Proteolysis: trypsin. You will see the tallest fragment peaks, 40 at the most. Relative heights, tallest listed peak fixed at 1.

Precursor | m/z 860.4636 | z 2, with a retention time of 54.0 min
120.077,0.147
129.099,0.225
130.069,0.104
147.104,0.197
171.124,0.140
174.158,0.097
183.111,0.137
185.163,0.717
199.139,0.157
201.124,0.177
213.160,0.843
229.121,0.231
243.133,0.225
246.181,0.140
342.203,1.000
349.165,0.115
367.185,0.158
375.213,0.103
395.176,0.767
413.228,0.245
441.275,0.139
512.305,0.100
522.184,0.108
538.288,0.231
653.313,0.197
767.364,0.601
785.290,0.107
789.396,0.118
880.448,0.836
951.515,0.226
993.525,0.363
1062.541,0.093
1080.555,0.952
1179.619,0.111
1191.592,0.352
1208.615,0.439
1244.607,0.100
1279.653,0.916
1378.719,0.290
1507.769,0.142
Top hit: VLEVAQSIINDYEVK
Match probability: 99%
Monoisotopic mass: 1718.9091 Da; Bonds covered: 11 of 14; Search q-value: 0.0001
Fragment ions: y2 (246.181), y4 (538.288), y5 (653.313), y6 (767.364), y7 (880.448), y8 (993.525), y9 (1080.555), y10 (1208.615), y11 (1279.653), y12 (1378.719), y13 (1507.769), b2 (213.160), b3 (342.203), b4 (441.275), b5 (512.305), y9-H2O (1062.541), y10-NH3 (1191.592), a2 (185.163), SI-H2O internal (183.111), SI internal (201.124), LE internal (243.133), NDYE internal (522.184)